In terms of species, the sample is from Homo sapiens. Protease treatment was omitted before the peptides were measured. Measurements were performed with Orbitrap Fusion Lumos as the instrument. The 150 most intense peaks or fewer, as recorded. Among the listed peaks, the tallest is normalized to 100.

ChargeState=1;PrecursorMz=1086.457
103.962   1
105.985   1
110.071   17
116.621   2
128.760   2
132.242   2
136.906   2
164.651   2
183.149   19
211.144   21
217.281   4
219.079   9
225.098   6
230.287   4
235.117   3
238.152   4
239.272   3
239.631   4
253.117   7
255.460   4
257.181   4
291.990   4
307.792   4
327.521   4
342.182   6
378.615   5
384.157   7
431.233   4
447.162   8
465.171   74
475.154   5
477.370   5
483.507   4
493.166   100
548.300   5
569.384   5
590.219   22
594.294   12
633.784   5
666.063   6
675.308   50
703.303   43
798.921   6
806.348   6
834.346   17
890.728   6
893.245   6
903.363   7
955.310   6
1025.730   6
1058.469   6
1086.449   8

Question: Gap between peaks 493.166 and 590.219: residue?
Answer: That is a gap of 97.053, so it matches proline (P) (residue mass 97.053).

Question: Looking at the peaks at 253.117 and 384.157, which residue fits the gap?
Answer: Delta = 131.040; match: methionine (M) (residue mass 131.040).

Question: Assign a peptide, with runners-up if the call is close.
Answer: (pyro)-QEDHPIMSF [99%]

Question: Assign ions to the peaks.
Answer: 253.117 y2, 384.157 y3, 594.294 y5, 493.166 b4, 590.219 b5, 703.303 b6, 834.346 b7, 475.154 b4-H2O, 903.363 b8-H2O, 465.171 a4, 675.308 a6, 806.348 a7, 1086.449 p, 183.149 int PI-CO, 211.144 int PI, 219.079 int MS, 235.117 int HP, 342.182 int PIM, 110.071 imm H